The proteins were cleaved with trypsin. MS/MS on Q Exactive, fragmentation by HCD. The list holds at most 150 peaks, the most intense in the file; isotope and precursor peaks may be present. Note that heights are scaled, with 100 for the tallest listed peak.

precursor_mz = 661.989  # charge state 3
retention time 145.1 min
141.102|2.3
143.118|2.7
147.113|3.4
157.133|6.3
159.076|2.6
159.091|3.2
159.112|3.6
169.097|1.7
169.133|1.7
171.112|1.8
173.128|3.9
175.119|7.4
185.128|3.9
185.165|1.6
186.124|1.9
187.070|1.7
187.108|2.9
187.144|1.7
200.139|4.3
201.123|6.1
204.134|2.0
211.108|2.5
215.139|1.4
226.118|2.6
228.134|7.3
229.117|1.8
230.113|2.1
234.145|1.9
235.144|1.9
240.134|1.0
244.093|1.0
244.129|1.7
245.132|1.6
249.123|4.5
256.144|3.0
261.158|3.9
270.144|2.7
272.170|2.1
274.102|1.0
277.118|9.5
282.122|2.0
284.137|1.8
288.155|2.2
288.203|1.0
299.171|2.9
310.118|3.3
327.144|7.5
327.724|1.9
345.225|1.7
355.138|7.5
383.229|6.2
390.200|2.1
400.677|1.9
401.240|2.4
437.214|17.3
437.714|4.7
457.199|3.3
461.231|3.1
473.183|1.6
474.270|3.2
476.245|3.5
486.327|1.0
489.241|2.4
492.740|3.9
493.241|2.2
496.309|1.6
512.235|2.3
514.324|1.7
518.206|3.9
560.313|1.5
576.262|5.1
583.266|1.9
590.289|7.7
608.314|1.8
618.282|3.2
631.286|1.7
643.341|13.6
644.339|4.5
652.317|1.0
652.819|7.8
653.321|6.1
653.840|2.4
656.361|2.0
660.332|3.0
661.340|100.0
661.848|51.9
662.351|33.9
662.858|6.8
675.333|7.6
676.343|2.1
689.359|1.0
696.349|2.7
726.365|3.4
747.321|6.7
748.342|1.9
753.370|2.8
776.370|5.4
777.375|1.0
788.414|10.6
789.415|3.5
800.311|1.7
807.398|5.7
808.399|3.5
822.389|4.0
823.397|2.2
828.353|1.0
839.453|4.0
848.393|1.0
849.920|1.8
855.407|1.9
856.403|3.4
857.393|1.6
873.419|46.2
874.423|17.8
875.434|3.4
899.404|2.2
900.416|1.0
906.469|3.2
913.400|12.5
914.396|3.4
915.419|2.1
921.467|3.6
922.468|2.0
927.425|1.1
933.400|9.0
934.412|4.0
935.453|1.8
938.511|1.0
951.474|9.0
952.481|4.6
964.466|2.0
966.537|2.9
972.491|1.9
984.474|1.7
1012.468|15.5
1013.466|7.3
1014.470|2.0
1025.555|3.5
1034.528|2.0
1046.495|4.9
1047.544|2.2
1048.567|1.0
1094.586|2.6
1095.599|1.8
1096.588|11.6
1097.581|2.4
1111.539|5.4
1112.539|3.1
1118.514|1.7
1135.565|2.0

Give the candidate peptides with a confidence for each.
AIC(+57.02)THLGC(+57.02)VVPWNSGANK
Estimated confidence: 0.99
Runners-up: nothing close

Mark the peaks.
147.113  y1
157.133  a2
159.091  W immonium
185.128  b2
230.113  y5-NH3++
244.129  y2-NH3
261.158  y2
327.144  b3-H2O
437.214  y8++
437.714  y8++ M+1
457.199  b8++
476.245  y5
583.266  b5
590.289  y6
696.349  b6
753.370  b7
776.370  y7
777.375  y7 M+1
855.407  y8-H2O
873.419  y8
874.423  y8 M+1
875.434  y8 M+2
913.400  b8
914.396  b8 M+1
972.491  y9
984.474  a9
1012.468  b9
1013.466  b9 M+1
1014.470  b9 M+2
1111.539  b10
1112.539  b10 M+1

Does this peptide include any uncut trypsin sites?
None present.

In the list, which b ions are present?
b2, b5, b6, b7, b8, b9 and b10.

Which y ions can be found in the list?
y1, y2, y5, y6, y7, y8 and y9.

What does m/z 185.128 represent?
The peak at m/z 185.128 is b2: the first 2 residues (AI), charge 1+.